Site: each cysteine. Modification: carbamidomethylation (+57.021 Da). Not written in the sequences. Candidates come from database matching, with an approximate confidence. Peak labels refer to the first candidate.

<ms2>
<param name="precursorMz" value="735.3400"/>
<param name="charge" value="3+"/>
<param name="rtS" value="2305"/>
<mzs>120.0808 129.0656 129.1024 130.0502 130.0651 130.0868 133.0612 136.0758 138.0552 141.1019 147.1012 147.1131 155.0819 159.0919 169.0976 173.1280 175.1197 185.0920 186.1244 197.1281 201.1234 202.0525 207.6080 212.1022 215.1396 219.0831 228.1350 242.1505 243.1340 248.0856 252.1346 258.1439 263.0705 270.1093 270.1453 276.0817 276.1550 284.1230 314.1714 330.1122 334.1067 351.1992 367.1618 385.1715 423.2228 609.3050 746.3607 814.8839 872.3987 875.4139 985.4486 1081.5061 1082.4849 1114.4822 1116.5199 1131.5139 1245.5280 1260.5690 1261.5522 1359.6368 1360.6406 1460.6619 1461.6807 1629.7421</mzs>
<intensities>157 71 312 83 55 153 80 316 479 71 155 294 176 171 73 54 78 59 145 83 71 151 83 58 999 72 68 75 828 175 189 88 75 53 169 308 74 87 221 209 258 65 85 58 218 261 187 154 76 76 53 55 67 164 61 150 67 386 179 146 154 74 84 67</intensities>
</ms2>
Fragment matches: 147.1131 -> y1 +K, 276.1550 -> y2 +E, 423.2228 -> y3 +F, 609.3050 -> y4 +W, 746.3607 -> y5 +H, 875.4139 -> y6 +E, 1131.5139 -> y8 +QQ, 1260.5690 -> y9 +E, 1359.6368 -> y10 +V, 1460.6619 -> y11 +T, 814.8839 -> y13(2+) +PA, 872.3987 -> y14(2+) +D, 243.1340 -> b2 +IE, 314.1714 -> b3 +A, 129.1024 -> y1-H2O, 130.0868 -> y1-NH3, 258.1439 -> y2-H2O, 985.4486 -> y7-H2O, 1114.4822 -> y8-NH3, 215.1396 -> a2, 141.1019 -> internal-PA-CO, 169.0976 -> internal-PA, 173.1280 -> internal-TV-CO, 201.1234 -> internal-TV, 252.1346 -> internal-PAT-H2O, 263.0705 -> internal-M[+15.9949]D, 270.1453 -> internal-PAT, 284.1230 -> internal-DPA, 334.1067 -> internal-AM[+15.9949]D, 385.1715 -> internal-DPAT, 120.0808 -> immonium F, 159.0919 -> immonium W, 1360.6406 -> y10 isotope
First choice: IEAM[+15.9949]DPATVEQQEHWFEK
Probability: 99%
Could also be: none close
Modified residues: oxidation on M4
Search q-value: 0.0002
Source protein: OTU domain-containing protein 5 (OTUD5, Q96G74)
Position in protein: 188-205
Precursor neutral mass: 2202.998 Da

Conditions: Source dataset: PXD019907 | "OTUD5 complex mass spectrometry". Source species: Homo sapiens. Conditions of this sample: strain: Hep3B; material: nuclear extract; genotype: stable Flag-OTUD5 overexpression; treatment: bait: Flag-OTUD5; medium: DMEM with 10% FBS; extract: anti-Flag M2 immunoprecipitation. The digest was prepared with trypsin. Measured on Q Exactive HF (HCD).